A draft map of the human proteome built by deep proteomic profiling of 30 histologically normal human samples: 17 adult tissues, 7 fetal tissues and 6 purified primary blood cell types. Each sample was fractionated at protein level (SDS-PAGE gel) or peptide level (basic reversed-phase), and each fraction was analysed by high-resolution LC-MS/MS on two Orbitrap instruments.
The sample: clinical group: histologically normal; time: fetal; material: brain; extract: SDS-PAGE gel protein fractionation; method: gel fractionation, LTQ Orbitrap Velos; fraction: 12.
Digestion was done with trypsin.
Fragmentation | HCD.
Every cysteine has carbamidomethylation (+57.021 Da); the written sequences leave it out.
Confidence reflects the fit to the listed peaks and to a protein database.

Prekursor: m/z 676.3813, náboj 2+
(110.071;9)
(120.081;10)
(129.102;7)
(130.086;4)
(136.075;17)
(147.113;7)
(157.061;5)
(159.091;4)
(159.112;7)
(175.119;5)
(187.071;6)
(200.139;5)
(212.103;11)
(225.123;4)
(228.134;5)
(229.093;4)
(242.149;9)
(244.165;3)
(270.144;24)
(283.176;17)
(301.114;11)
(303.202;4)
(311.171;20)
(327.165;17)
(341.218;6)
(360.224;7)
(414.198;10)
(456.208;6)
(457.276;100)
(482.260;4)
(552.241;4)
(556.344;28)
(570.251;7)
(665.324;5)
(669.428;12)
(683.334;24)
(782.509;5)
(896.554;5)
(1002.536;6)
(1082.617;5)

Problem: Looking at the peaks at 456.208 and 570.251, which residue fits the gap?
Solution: That is a gap of 114.043, so it matches asparagine (N) (residue mass 114.043).

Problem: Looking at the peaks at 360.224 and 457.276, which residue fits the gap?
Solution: The difference is 97.052, which corresponds to proline (P), residue mass 97.053.

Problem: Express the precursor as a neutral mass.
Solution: Computed: 1350.748 Da. Method: (m/z − 1.00728) × 2.

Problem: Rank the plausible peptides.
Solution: [Acetyl]-QIGDNLIVPGGVK (confidence 99%)

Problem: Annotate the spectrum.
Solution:
147.113 y1+
303.202 y3+
360.224 y4+
457.276 y5+
556.344 y6+
669.428 y7+
782.509 y8+
896.554 y9+
456.208 b4+
570.251 b5+
683.334 b6+
129.102 y1-H2O+
130.086 y1-NH3+
552.241 b5-H2O+
665.324 b6-H2O+
200.139 internal-NL-CO
212.103 internal-PGG
228.134 internal-NL
311.171 internal-VPGG
341.218 internal-NLI

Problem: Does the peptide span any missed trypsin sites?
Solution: No site was missed.

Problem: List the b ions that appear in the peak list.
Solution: b4, b5 and b6.